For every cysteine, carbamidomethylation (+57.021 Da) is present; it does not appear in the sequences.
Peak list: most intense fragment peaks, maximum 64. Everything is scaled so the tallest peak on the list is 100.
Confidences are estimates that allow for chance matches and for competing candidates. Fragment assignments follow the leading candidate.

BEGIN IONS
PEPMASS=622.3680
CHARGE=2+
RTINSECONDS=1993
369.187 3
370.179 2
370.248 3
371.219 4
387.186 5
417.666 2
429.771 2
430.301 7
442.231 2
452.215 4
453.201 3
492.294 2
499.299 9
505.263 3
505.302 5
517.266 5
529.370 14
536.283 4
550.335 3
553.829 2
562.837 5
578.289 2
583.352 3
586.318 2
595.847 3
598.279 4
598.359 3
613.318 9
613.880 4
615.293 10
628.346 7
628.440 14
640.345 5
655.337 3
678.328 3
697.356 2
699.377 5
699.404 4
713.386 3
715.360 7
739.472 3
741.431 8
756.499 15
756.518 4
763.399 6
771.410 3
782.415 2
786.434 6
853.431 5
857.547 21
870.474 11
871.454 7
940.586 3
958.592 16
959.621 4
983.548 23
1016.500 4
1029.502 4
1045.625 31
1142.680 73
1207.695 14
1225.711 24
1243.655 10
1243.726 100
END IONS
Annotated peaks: 387.186 is b4, 430.301 is y4, 529.370 is y5, 562.837 is y11-H2O²⁺, 598.279 is b6-H2O, 628.440 is y6, 697.356 is b7-H2O, 715.360 is b7, 739.472 is y7-NH3, 756.499 is y7, 857.547 is y8, 871.454 is b9, 940.586 is y9-H2O, 958.592 is y9, 1045.625 is y10, 1142.680 is y11, 1243.726 is p
Likeliest peptide: TPSTTQVVGILK, 99%
PTMs: none; Formula: C55H98N14O18; Calculated monoisotopic mass: 1242.7184 Da; Precursor mass error: +2.5 ppm; Order not shown by the fragments: I10-K12

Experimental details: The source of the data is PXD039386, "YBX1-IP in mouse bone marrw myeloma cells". Sample organism: Mus musculus. Digestion enzyme: trypsin. Measured on Q Exactive HF (CID).